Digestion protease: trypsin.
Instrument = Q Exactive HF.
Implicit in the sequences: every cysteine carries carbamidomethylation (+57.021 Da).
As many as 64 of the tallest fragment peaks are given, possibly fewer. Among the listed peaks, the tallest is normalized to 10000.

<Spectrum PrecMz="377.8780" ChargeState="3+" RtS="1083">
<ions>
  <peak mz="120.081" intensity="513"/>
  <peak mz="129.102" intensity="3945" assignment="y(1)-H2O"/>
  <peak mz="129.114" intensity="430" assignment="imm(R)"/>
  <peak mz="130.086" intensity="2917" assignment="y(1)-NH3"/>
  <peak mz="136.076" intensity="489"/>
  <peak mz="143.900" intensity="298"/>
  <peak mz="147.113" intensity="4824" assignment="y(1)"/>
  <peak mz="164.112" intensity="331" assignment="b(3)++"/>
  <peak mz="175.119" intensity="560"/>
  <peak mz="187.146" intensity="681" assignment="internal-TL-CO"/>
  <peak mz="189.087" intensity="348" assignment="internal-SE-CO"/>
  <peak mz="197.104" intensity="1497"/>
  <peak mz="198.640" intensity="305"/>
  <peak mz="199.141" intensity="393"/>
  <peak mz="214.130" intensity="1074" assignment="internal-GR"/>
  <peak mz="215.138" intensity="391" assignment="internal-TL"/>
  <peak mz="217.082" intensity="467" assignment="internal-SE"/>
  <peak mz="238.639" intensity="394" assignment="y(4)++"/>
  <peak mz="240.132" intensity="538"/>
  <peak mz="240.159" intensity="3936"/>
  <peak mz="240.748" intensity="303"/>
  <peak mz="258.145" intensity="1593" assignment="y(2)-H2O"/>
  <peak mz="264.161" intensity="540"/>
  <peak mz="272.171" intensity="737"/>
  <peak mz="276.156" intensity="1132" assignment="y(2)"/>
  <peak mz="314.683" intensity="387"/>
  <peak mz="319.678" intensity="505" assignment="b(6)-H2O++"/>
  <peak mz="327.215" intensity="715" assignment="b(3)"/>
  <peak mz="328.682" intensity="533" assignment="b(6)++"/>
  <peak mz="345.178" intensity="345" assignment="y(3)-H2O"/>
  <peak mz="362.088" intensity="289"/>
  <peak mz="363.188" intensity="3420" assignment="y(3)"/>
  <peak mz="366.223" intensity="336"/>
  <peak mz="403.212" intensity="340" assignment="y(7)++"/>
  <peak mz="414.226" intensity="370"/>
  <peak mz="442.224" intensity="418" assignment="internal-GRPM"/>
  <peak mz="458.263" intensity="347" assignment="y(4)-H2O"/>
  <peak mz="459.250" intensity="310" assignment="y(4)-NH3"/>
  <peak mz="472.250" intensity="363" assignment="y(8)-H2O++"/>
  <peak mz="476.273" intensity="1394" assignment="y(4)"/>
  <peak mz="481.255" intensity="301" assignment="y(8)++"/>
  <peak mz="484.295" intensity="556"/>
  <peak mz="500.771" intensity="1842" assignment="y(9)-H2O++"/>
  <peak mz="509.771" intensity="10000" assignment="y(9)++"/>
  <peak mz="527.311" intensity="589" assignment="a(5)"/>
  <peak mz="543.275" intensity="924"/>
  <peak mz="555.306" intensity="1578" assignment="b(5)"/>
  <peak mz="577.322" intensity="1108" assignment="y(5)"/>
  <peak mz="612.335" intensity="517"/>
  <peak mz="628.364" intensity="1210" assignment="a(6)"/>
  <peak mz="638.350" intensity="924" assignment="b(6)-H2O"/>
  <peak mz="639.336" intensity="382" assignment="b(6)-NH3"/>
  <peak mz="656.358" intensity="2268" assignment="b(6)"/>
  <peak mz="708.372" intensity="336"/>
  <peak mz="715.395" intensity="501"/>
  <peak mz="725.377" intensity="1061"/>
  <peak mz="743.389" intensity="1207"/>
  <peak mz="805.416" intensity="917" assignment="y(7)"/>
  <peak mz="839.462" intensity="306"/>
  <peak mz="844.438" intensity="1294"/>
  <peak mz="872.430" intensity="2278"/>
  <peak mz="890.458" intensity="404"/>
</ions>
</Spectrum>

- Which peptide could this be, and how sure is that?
  LGRPMTLSEK
Reliability: high, 99%
Lower-ranked matches: n/a

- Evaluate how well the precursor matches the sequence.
  With a calculated m/z of 377.8779, the error comes to +0.3 ppm.

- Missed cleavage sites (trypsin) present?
  None present.